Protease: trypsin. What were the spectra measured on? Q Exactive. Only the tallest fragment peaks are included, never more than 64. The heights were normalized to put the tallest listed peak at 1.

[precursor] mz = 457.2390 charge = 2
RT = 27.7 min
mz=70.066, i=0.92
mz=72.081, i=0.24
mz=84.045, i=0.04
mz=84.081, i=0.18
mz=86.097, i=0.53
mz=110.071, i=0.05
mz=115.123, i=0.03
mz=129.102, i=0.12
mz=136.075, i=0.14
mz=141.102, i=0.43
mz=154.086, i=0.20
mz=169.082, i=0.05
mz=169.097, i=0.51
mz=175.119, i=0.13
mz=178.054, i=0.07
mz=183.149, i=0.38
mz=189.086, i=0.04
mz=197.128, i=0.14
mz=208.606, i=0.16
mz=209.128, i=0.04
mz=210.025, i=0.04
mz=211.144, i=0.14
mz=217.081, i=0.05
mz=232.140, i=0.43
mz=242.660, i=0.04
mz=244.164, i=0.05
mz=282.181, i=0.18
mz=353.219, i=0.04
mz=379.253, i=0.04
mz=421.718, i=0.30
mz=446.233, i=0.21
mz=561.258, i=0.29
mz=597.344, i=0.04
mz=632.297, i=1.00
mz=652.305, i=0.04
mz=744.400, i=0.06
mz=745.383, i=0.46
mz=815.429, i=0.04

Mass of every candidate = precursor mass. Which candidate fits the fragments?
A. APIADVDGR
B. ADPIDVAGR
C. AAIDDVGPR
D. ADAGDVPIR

A, which is APIADVDGR. Matched b and y ions stand at 10 for A, 3 for B, 2 for C and 2 for D.

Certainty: secure, 99%
Ion assignments: 175.119 is y1, 232.140 is y2, 446.233 is y4, 561.258 is y5, 632.297 is y6, 745.383 is y7, 421.718 is y8(2+), 169.097 is b2, 282.181 is b3, 353.219 is b4, 141.102 is a2, 183.149 is PI-CO internal, 211.144 is PI internal, 70.066 is P immonium, 72.081 is V immonium, 86.097 is L/I immonium